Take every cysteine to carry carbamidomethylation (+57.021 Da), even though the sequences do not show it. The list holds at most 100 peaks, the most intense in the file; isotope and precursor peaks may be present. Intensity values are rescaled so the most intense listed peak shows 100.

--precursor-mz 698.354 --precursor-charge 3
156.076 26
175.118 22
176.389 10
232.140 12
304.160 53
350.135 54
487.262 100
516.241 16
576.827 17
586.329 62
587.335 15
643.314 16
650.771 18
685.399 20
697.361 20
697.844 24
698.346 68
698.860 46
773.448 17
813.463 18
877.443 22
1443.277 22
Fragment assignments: 175.118 [y1], 487.262 [y4], 586.329 [y5], 685.399 [y6], 813.463 [y7], 587.335 [y5 iso1]
Peptide call: IKDYILAGDCMQVVPSQR
Estimated probability: 90%
Elemental formula: C90H149N25O28S2
Backbone bonds with an ion: 5 of 17
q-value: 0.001
Source protein: Anthranilate synthase component 1 (trpE, P20580)
Location: 233-250
Organism: Pseudomonas aeruginosa
Measured neutral mass: 2092.040 Da

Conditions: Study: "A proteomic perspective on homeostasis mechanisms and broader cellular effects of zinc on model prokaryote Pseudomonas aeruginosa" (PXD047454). This one is from Pseudomonas aeruginosa PAO1. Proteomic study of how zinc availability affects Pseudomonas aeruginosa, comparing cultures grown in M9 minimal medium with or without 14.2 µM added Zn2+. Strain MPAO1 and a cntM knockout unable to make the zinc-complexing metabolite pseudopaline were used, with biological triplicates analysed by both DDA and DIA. Experimental condition: material: cells; medium: M9 minimal medium; time: 16 h (mid-log phase). Peptides were generated by digestion with trypsin. The instrument in this experiment was Q Exactive.